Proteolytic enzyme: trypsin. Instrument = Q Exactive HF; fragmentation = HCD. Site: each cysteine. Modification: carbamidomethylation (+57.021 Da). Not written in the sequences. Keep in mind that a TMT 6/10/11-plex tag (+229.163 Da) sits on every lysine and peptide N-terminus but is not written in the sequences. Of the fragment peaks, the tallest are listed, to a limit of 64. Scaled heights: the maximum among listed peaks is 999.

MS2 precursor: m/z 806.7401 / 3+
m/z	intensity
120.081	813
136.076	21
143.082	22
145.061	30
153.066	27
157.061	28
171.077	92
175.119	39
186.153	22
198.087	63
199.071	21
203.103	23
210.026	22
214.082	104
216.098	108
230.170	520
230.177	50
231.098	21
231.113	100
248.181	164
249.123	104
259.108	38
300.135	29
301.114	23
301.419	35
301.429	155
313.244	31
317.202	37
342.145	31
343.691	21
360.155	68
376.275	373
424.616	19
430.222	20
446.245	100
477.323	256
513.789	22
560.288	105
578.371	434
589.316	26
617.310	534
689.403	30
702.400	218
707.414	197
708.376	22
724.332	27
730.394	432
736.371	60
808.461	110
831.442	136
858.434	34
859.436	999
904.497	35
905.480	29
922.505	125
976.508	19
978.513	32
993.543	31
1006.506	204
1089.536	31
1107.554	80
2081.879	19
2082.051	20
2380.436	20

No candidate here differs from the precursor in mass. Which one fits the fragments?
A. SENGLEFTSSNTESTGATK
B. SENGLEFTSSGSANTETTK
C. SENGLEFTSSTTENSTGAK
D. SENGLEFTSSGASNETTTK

B; SENGLEFTSSGSANTETTK. A count of matched b and y ions gives 11 for A, 15 for B, 9 for C and 13 for D.

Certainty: very high, 99%
Ion assignments: 120.081 imm F, 145.061 SG internal, 198.087 NT-H2O internal, 203.103 TT internal, 216.098 NT internal, 230.170 whole tag, 231.098 TE internal, 231.113 FT-H2O internal, 249.123 FT internal, 301.114 ENG internal, 317.202 b1, 376.275 y1, 446.245 b2, 477.323 y2, 560.288 b3, 578.371 y3, 589.316 a4, 617.310 b4, 689.403 y4-H2O, 702.400 a5, 707.414 y4, 730.394 b5, 808.461 y5, 831.442 a6, 859.436 b6, 904.497 y6-H2O, 905.480 y6-NH3, 922.505 y6, 976.508 y7-NH3, 978.513 a7, 993.543 y7, 1006.506 b7, 1089.536 b8-H2O, 1107.554 b8